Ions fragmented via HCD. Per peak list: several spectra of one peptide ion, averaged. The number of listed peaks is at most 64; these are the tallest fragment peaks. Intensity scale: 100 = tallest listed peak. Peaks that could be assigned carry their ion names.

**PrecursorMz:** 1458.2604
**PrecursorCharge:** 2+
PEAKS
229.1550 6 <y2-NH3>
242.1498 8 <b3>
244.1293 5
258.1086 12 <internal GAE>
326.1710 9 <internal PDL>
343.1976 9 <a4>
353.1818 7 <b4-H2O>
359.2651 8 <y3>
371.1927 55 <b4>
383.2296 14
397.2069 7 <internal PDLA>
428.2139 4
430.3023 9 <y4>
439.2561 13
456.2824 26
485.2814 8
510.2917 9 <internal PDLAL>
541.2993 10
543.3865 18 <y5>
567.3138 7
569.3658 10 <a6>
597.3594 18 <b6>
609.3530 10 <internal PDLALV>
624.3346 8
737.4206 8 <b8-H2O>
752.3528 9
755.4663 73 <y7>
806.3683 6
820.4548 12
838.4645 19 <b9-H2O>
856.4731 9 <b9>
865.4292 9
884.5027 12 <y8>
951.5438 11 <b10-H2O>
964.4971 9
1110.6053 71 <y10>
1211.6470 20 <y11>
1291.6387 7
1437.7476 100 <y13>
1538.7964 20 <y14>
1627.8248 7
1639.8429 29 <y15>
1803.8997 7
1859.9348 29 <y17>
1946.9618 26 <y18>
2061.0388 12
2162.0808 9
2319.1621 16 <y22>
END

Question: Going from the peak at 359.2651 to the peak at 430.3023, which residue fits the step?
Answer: Between the peaks lies a gap of 71.0372, matching alanine (A), for which the residue mass is 71.0371.

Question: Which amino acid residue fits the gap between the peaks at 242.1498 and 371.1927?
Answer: The residue mass of glutamate (E) is 129.0426, which matches the gap of 129.0429.

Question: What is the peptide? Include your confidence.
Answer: LGAEIIGTTLSGYTTPETPEEPDLALVK, very high

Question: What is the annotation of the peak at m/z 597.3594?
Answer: m/z 597.3594 is assigned as b6, that is, the first 6 residues (LGAEII), charge 1+.

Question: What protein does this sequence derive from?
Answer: Putative N-acetylmannosamine-6-phosphate 2-epimerase (nanE, P0A761), residues 145 to 172.

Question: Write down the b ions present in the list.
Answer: b3, b4, b6 and b9.